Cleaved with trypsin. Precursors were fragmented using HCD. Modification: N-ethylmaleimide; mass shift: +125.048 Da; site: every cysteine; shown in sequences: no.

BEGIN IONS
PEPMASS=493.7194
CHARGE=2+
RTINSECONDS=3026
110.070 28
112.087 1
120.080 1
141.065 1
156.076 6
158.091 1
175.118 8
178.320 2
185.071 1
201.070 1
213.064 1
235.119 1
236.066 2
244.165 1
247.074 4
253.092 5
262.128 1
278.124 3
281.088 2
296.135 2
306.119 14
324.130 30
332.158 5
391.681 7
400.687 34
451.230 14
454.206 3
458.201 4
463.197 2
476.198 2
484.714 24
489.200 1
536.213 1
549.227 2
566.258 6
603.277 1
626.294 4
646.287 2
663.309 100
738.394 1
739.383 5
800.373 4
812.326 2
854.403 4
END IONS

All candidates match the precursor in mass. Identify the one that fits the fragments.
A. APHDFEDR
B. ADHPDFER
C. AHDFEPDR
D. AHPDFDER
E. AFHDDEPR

ADHPDFER, choice B.

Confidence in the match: 0.99
What each peak is: immonium H at 110.07; immonium R-NH3 at 112.09; immonium F at 120.08; y1-NH3 at 158.09; y1 at 175.12; internal HP at 235.12; internal DH at 253.09; a3 at 296.14; b3-H2O at 306.12; b3 at 324.13; y5++ at 332.16; y6-H2O++ at 391.68; y6++ at 400.69; y3 at 451.23; y7++ at 458.20; precursor-H2O++ at 484.71; internal PDFE at 489.20; b5 at 536.21; y4-NH3 at 549.23; y4 at 566.26; y5-NH3 at 646.29; y5 at 663.31; y6 at 800.37; b7 at 812.33